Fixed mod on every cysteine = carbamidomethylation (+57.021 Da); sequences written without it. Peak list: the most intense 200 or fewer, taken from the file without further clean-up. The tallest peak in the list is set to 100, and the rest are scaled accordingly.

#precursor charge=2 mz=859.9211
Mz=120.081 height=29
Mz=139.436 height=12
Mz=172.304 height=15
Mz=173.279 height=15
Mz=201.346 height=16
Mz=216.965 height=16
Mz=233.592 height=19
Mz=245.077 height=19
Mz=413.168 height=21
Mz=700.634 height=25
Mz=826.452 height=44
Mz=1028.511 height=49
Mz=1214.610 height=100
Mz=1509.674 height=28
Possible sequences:
1. EDFLSVSDIIDYFR (90%)
Elemental formula: C79H115N17O26
Theoretical neutral mass: 1717.8199 Da
Share of listed intensity explained: 59%
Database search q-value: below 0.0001
From protein: Lymphocyte cytosolic protein 2 (Lcp2, Q60787)
Species: Mus musculus
Measured neutral mass: 1717.828 Da
Peak labels:
  826.452 y6
  1028.511 y8
  1214.610 y10
  245.077 b2
  120.081 immonium F

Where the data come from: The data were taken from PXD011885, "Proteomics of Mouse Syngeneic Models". The sample under study is from Mus musculus. Cleavage enzyme: trypsin. Note that the data were acquired on Q Exactive with HCD fragmentation.